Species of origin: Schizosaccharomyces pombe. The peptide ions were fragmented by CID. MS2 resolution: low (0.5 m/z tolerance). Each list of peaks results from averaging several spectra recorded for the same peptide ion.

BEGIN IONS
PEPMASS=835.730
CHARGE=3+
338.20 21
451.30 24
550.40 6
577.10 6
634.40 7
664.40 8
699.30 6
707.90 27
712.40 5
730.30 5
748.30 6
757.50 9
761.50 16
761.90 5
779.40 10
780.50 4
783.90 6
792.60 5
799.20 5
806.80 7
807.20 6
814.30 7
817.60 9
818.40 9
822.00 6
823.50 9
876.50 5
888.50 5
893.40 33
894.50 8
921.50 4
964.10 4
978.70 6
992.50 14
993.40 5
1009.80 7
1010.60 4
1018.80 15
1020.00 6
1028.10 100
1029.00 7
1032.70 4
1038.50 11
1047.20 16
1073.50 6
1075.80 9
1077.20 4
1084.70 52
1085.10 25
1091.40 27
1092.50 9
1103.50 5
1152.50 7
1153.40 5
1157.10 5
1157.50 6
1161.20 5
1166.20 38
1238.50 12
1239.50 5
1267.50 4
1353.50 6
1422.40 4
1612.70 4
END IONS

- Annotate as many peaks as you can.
  338.20: y2; 451.30: y3; 550.40: y4; 634.40: y10²⁺; 664.40: y5; 707.90: y11²⁺; 712.40: b7-H2O; 730.30: b7; 757.50: y12²⁺ or b13²⁺; 779.40: y6; 780.50: y6 isotope; 806.80: b14²⁺; 822.00: y13-H2O²⁺; 876.50: y7-NH3; 888.50: y14²⁺; 893.40: y7; 894.50: y7 isotope; 921.50: b16²⁺; 992.50: y8 or b9; 1018.80: y16²⁺; 1028.10: b18²⁺; 1047.20: y17²⁺; 1073.50: b10-H2O; 1084.70: b19²⁺; 1091.40: b10; 1092.50: b10 isotope; 1103.50: y18²⁺; 1152.50: y9; 1153.40: y9 isotope; 1157.10: b20-H2O²⁺; 1161.20: y19²⁺; 1166.20: b20²⁺; 1238.50: b11; 1239.50: b11 isotope; 1267.50: y10; 1353.50: b12; 1612.70: b14

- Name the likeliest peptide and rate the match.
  {"LADLGPYDFVFDC[Carbamidomethyl]VNDNVLYR": 0.99}

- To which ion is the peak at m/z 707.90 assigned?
  m/z 707.90 is labelled y11²⁺, which refers to the last 11 residues (FDCVNDNVLYR), charge 2+.

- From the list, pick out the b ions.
  b7, b10, b11, b12, b14, b16, b18, b19 and b20.

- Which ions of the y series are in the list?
  y2, y3, y4, y5, y6, y7, y9, y10, y11, y14, y16, y17, y18 and y19.